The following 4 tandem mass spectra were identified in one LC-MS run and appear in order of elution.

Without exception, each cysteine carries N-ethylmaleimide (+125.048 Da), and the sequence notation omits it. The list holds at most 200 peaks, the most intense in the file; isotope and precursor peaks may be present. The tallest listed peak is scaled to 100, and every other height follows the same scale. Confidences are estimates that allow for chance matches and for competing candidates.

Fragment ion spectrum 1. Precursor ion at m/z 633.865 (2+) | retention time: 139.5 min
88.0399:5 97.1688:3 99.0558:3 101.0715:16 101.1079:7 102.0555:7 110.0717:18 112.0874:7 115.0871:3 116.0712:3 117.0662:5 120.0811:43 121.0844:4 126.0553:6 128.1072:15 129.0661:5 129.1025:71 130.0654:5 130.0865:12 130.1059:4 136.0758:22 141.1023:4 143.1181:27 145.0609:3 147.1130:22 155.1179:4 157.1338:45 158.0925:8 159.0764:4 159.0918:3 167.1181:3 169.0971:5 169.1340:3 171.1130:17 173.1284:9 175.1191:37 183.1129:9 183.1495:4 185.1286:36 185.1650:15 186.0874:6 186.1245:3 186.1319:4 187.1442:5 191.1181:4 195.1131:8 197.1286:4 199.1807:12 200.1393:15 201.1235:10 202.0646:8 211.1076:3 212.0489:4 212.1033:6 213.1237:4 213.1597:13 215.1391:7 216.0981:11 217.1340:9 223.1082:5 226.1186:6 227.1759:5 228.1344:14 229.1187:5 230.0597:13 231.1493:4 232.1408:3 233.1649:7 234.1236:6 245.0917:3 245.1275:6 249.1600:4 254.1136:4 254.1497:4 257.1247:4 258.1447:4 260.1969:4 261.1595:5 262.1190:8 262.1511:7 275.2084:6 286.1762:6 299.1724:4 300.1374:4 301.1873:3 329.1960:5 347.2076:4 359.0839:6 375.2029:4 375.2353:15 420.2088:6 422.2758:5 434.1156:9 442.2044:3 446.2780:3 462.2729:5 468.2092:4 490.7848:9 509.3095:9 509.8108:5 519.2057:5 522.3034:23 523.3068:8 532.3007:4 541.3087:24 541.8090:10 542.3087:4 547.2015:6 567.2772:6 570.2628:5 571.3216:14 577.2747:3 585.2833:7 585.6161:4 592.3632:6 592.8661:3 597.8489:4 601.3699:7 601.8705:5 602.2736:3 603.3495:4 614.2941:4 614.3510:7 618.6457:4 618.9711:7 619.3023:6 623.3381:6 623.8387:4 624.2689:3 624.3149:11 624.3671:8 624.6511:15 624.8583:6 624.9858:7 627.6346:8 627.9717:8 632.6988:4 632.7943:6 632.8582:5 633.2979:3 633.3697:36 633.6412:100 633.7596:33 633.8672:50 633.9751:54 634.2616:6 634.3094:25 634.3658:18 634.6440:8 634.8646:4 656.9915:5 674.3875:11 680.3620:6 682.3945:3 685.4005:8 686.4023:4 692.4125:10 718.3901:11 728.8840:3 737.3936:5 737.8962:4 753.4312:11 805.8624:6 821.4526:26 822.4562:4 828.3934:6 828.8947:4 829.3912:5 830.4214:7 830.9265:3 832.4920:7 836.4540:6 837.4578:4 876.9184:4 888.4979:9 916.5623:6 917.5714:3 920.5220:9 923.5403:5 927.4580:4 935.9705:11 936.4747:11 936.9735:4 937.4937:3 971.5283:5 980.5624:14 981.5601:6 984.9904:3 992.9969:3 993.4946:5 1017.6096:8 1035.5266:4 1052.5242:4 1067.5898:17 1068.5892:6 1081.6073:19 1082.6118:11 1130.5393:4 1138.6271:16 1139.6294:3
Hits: {"KAFVFALDTVR": "99%"}
Matched intensity: 17% | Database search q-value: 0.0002
Assignments:
633.8672	precursor^2+
120.0811	imm(F)
175.1191	y(1)
821.4526	y(7)
1067.5898	y(9)
1138.6271	y(10)
375.2353	y(3)
200.1393	b(2)
674.3875	y(6)
183.1129	b(2)-NH3
920.5220	y(8)
158.0925	y(1)-NH3
112.0874	imm(R-NH3)
101.1079	a(1)
1068.5892	y(9) isotope
624.8583	precursor-H2O^2+
88.0399	imm(D)
329.1960	b(3)-H2O
347.2076	b(3)
822.4562	y(7) isotope
603.3495	y(5)
121.0844	imm(F) isotope
446.2780	b(4)
1139.6294	y(10) isotope

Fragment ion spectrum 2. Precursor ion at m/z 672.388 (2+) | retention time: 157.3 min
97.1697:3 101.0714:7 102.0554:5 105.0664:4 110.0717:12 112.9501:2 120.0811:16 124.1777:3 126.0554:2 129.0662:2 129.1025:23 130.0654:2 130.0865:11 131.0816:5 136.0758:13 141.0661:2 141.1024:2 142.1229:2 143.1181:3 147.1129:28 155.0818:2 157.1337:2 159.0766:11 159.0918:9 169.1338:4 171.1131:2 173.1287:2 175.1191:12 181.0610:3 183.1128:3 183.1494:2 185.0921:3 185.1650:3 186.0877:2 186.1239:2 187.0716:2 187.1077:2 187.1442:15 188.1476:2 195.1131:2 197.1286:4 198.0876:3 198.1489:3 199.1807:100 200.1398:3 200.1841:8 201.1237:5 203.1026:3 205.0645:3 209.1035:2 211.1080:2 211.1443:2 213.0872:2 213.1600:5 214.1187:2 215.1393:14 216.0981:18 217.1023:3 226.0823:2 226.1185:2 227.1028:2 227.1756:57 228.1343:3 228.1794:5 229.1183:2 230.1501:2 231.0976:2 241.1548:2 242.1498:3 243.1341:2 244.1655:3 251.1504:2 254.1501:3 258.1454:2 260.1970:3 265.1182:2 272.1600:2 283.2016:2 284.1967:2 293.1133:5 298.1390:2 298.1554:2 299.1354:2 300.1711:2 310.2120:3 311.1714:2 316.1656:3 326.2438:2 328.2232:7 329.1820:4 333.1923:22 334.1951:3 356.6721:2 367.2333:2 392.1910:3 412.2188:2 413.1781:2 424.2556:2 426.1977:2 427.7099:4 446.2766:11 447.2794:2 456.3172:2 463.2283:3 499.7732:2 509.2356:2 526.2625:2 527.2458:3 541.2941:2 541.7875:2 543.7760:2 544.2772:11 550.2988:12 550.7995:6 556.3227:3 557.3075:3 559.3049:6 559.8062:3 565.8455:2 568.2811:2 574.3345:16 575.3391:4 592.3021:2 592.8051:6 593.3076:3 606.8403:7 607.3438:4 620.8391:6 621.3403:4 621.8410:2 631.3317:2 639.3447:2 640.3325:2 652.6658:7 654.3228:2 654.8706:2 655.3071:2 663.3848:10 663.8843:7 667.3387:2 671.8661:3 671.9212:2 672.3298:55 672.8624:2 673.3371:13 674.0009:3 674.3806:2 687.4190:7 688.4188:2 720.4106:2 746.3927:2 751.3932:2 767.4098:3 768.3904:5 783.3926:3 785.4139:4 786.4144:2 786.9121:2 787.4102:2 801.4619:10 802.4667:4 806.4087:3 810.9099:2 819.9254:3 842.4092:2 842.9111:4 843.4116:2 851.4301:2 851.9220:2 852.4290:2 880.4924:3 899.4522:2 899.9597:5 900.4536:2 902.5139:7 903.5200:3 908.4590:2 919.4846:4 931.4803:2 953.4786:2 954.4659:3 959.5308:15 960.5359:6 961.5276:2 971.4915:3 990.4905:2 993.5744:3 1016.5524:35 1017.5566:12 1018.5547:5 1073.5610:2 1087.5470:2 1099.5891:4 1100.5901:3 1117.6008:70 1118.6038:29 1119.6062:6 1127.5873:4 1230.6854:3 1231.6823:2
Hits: {"LLTGGTNIQLWK": "99%"}
Matched intensity: 62% | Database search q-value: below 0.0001 | From protein: Uncharacterized protein DmX (Rbcn-3A, Q24593)
Assignments:
199.1807	a(2)
1117.6008	y(10)
227.1756	b(2)
1016.5524	y(9)
1118.6038	y(10) isotope
147.1129	y(1)
129.1025	y(1)-H2O
333.1923	y(2)
216.0981	internal TN
574.3345	y(4)
187.1442	internal LT-CO
959.5308	y(8)
215.1393	internal LT
1017.5566	y(9) isotope
550.2988	y(10)-H2O^2+
446.2766	y(3)
130.0865	y(1)-NH3
159.0766	internal TG
801.4619	y(6)
663.3848	precursor-H2O^2+
159.0918	imm(W)
200.1841	a(2) isotope
902.5139	y(7)
328.2232	b(3)
687.4190	y(5)
606.8403	y(11)-H2O^2+
663.8843	precursor-H2O^2+ isotope
101.0714	imm(Q)
1119.6062	y(10) 2nd isotope
960.5359	y(8) isotope
550.7995	y(10)-H2O^2+ isotope
559.3049	y(10)^2+
1018.5547	y(9) 2nd isotope
228.1794	b(2) isotope
131.0816	internal TG-CO
575.3391	y(4) isotope
197.1286	internal LT-H2O
1099.5891	y(10)-H2O
607.3438	y(11)-H2O^2+ isotope
802.4667	y(6) isotope
329.1820	internal TNI
559.8062	y(10)^2+ isotope
200.1398	internal NI-CO
1230.6854	y(11)
228.1343	internal NI
254.1501	internal LTG-H2O
557.3075	y(4)-NH3
1100.5901	y(10)-H2O isotope
242.1498	internal IQ
903.5200	y(7) isotope
880.4924	b(9)-H2O
556.3227	y(4)-H2O
993.5744	b(10)-H2O
310.2120	b(3)-H2O
217.1023	internal TN isotope
334.1951	y(2) isotope
198.0876	internal TN-H2O
316.1656	y(2)-NH3
272.1600	internal LTG
639.3447	b(7)-H2O
688.4188	y(5) isotope
447.2794	y(3) isotope
499.7732	y(9)-H2O^2+
311.1714	internal TNI-H2O
424.2556	b(5)-H2O
300.1711	internal LW
141.0661	internal TG-H2O
367.2333	b(4)-H2O
640.3325	b(7)-NH3
188.1476	internal LT-CO isotope
1231.6823	y(11) isotope

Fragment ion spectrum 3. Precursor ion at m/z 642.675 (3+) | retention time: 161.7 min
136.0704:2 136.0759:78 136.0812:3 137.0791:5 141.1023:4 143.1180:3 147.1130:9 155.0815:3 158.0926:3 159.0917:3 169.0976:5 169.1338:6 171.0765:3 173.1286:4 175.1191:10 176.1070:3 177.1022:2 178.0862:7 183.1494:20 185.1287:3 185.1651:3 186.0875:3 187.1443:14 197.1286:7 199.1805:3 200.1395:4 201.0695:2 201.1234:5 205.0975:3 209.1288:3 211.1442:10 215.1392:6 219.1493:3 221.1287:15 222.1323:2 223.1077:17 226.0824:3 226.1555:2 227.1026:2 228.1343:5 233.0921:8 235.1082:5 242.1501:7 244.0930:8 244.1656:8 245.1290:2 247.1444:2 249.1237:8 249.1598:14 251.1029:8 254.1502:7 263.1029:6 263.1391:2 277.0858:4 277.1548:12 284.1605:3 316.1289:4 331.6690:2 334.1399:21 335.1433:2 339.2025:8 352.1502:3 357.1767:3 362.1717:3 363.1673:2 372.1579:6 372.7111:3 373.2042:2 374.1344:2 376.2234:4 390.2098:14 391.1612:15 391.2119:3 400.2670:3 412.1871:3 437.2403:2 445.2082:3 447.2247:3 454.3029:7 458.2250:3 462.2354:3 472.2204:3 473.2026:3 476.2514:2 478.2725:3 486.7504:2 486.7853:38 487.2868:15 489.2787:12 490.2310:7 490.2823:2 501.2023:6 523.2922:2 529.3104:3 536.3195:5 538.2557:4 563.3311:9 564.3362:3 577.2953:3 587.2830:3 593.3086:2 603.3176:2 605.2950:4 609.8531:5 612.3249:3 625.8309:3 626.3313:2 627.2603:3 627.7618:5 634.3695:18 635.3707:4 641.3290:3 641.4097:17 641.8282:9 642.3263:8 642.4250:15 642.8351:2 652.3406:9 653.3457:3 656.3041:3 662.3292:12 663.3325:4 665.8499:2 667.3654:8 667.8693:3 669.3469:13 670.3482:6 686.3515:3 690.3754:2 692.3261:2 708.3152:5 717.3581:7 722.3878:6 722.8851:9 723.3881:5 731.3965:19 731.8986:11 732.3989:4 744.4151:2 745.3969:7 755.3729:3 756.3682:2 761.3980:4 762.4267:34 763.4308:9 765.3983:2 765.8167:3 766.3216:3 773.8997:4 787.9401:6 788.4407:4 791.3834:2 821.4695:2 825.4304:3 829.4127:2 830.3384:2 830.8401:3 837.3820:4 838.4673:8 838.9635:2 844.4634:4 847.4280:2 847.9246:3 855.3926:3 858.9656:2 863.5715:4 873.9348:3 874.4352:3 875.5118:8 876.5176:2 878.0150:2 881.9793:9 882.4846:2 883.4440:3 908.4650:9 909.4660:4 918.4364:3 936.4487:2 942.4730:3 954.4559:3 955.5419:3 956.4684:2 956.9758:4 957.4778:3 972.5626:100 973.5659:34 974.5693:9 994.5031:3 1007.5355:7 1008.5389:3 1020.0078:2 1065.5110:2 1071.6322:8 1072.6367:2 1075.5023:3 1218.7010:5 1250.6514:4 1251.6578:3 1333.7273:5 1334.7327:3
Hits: {"YSTIQDFVPIQAYRPK": "99%"}
Matched intensity: 59% | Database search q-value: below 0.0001 | From protein: 5'-3' exoribonuclease 1 (pcm, Q9XZU2)
Assignments:
972.5626	y(8)
136.0759	imm(Y)
486.7853	y(8)^2+
973.5659	y(8) isotope
762.4267	y(6)
334.1399	b(3)-H2O
183.1494	internal PI-CO
731.3965	y(12)^2+
634.3695	y(5)
223.1077	a(2)
391.1612	internal QDF
487.2868	y(8)^2+ isotope
187.1443	internal TI-CO
731.8986	y(12)^2+ isotope
211.1442	internal PI
763.4308	y(6) isotope
722.8851	y(12)-NH3^2+
881.9793	y(15)^2+
974.5693	y(8) 2nd isotope
147.1130	y(1)
563.3311	y(4)
251.1029	b(2)
244.0930	internal QD
1071.6322	y(9)
838.4673	y(14)^2+
244.1656	y(2)
233.0921	b(2)-H2O
339.2025	internal PIQ
667.3654	y(11)^2+
875.5118	y(7)
242.1501	internal IQ
490.2310	internal QDFV
197.1286	internal VP
745.3969	y(6)-NH3
722.3878	y(12)-H2O^2+
169.1338	internal VP-CO
263.1029	internal DF
215.1392	internal TI
787.9401	y(13)^2+
536.3195	y(9)^2+
708.3152	b(6)
1218.7010	y(10)
1333.7273	y(11)
723.3881	y(12)-NH3^2+ isotope
137.0791	imm(Y) isotope
609.8531	y(10)^2+
235.1082	internal AY
635.3707	y(5) isotope
837.3820	b(7)-H2O
732.3989	y(12)^2+ 2nd isotope
788.4407	y(13)^2+ isotope
954.4559	b(8)
352.1502	b(3)
955.5419	y(8)-NH3
447.2247	b(4)-H2O
219.1493	internal FV-CO
478.2725	y(8)-NH3^2+
362.1717	internal DFV
855.3926	b(7)
564.3362	y(4) isotope
667.8693	y(11)^2+ isotope
458.2250	internal TIQD
391.2119	internal AYR
1334.7327	y(11) isotope
400.2670	y(3)
357.1767	internal IQD
335.1433	b(3)-H2O isotope
247.1444	internal FV
1072.6367	y(9) isotope
226.1555	y(2)-H2O
363.1673	internal QAY
936.4487	b(8)-H2O
876.5176	y(7) isotope
882.4846	y(15)^2+ isotope
476.2514	internal IQAY
838.9635	y(14)^2+ isotope
373.2042	y(6)-NH3^2+

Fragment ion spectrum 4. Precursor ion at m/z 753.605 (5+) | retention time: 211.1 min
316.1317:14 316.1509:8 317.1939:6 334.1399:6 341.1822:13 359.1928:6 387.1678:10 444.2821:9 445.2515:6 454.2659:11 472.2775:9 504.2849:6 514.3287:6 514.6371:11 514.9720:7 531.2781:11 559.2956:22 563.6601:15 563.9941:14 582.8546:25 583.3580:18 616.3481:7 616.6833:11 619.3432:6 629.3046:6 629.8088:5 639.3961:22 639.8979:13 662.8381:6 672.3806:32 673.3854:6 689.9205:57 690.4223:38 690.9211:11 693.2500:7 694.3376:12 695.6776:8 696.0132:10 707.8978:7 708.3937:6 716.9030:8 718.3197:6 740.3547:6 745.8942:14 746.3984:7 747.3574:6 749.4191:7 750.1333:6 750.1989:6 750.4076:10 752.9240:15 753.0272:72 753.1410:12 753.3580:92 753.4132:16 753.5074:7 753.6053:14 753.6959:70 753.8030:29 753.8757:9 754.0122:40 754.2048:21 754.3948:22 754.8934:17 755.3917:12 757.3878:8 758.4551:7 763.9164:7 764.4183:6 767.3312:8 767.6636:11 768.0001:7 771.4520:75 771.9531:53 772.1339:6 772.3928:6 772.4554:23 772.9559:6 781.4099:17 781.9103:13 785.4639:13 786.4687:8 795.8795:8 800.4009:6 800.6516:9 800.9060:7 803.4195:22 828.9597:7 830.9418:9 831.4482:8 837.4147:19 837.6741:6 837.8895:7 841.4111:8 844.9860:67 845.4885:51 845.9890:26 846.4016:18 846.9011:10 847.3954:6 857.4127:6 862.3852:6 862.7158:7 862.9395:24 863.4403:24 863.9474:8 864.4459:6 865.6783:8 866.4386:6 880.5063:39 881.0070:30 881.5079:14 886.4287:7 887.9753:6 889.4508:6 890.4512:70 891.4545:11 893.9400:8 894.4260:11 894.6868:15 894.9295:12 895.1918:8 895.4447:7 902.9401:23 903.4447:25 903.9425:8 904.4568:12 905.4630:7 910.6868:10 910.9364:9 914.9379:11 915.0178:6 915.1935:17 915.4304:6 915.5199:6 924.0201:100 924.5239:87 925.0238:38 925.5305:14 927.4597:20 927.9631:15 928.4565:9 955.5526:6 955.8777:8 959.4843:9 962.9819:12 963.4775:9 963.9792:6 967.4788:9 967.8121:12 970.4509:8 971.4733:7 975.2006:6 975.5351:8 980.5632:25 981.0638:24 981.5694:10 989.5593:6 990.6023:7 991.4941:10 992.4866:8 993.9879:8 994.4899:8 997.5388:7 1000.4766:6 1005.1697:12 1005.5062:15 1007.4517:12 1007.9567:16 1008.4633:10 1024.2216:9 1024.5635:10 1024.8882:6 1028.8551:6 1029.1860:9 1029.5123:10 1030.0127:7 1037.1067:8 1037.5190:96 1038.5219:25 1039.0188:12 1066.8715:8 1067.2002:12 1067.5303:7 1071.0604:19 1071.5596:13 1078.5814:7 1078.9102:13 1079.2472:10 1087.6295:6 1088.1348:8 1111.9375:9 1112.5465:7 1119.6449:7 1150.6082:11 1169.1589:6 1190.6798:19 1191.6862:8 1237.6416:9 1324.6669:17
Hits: {"SKSEVYFENTNKYTLLSAFYTIHLRPPLYLR": "99%"}
Matched intensity: 43% | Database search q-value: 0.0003 | From protein: Intermembrane lipid transfer protein Vps13 (Vps13, A1Z713)
Assignments:
924.0201	y(15)^2+
924.5239	y(15)^2+ isotope
771.4520	y(12)^2+
844.9860	y(13)^2+
689.9205	y(11)^2+
771.9531	y(12)^2+ isotope
845.4885	y(13)^2+ isotope
880.5063	y(14)^2+
925.0238	y(15)^2+ 2nd isotope
690.4223	y(11)^2+ isotope
881.0070	y(14)^2+ isotope
753.8030	precursor^5+ isotope
845.9890	y(13)^2+ 2nd isotope
582.8546	y(9)^2+
903.4447	b(15)^2+ isotope
980.5632	y(16)^2+
981.0638	y(16)^2+ isotope
772.4554	y(12)^2+ 2nd isotope
902.9401	b(15)^2+
639.3961	y(10)^2+
583.3580	y(9)^2+ isotope
846.4016	b(14)^2+
563.6601	y(13)^3+
753.6053	precursor^5+
881.5079	y(14)^2+ 2nd isotope
563.9941	y(13)^3+ isotope
925.5305	y(15)^2+ 3rd isotope
639.8979	y(10)^2+ isotope
1078.9102	y(26)^3+ isotope
694.3376	b(6)
894.9295	b(15)-NH3^2+ isotope
514.6371	y(12)^3+
690.9211	y(11)^2+ 2nd isotope
531.2781	b(5)
894.4260	b(15)-NH3^2+
616.6833	y(15)^3+ isotope
846.9011	b(14)^2+ isotope
1024.5635	y(25)^3+ isotope
1079.2472	y(26)^3+ 2nd isotope
981.5694	y(16)^2+ 2nd isotope
959.4843	b(16)^2+
1024.2216	y(25)^3+
903.9425	b(15)^2+ 2nd isotope
316.1509	internal SEV
975.5351	y(24)^3+ isotope
993.9879	b(17)-H2O^2+
893.9400	b(15)-H2O^2+
970.4509	b(8)
795.8795	b(13)^2+
1088.1348	y(18)^2+ isotope
1037.1067	y(17)^2+
994.4899	b(17)-H2O^2+ isotope
841.4111	b(7)
837.8895	b(14)-NH3^2+
616.3481	y(15)^3+
514.9720	y(12)^3+ isotope
758.4551	y(6)
1078.5814	y(26)^3+
514.3287	y(8)^2+
1169.1589	y(19)^2+
915.5199	y(15)-H2O^2+ isotope
847.3954	b(14)^2+ 2nd isotope
750.1989	precursor-NH3^5+
772.9559	y(12)^2+ 3rd isotope
915.0178	y(15)-H2O^2+
1087.6295	y(18)^2+
975.2006	y(24)^3+

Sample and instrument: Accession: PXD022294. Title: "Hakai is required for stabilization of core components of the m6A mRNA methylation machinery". Sample species: Drosophila melanogaster. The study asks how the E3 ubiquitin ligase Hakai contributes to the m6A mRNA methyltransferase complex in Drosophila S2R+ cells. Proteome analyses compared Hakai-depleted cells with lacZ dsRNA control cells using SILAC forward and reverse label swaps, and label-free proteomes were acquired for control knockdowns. Experimental condition: strain: S2R+; material: cells; genotype: control knockdown (lacZ dsRNA). Proteolysis was carried out with trypsin. Data were collected with HCD fragmentation on Q Exactive Plus.